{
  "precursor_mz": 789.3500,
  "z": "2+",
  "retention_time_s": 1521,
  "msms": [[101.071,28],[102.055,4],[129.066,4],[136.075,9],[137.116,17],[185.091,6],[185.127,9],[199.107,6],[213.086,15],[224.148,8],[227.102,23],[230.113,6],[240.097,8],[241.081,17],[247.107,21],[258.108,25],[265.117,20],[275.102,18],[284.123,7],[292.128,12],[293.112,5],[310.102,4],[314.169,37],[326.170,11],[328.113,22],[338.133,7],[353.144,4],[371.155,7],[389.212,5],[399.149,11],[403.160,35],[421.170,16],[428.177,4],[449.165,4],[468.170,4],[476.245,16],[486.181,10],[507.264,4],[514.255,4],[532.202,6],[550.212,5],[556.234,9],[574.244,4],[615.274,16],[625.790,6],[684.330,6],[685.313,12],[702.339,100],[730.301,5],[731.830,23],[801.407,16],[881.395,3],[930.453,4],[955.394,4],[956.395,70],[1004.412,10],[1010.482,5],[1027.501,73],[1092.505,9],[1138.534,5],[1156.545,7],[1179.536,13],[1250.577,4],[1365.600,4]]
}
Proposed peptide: EYQEPEVPESNQK picked at isotope +1
Certainty: 90%
Runners-up: none in contention
Modified residues: none
Chemical formula: C67H101N17O27
Monoisotopic mass: 1575.7053 Da
Backbone bonds with an ion: 8 of 12
Source protein: Dual specificity protein kinase TTK (TTK, P33981)
Matched peaks: 101.071 immonium Q, 102.055 a1, 136.075 immonium Y, 199.107 internal EP-CO, 227.102 internal EP, 230.113 internal QE-CO, 240.097 internal QE-H2O, 258.108 internal QE, 265.117 a2, 275.102 b2-H2O, 292.128 internal YQ, 293.112 b2, 326.170 internal PEV, 389.212 y3, 403.160 b3-H2O, 421.170 b3, 428.177 internal PESN, 476.245 y4, 514.255 y9^2, 532.202 b4-H2O, 550.212 b4, 556.234 internal PESNQ, 684.330 y6-H2O, 685.313 y6-NH3, 702.339 y6, 801.407 y7, 930.453 y8, 955.394 b8-NH3, 956.395 b8-NH3 iso1, 1010.482 y9-NH3, 1027.501 y9, 1138.534 y10-H2O, 1156.545 y10

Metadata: The sample was obtained from Homo sapiens. Sample details: strain: HEK293; material: cells; extract: total proteome; method: SILAC labelling; fraction: 05. Proteolytic enzyme: trypsin. Fragmentation by HCD.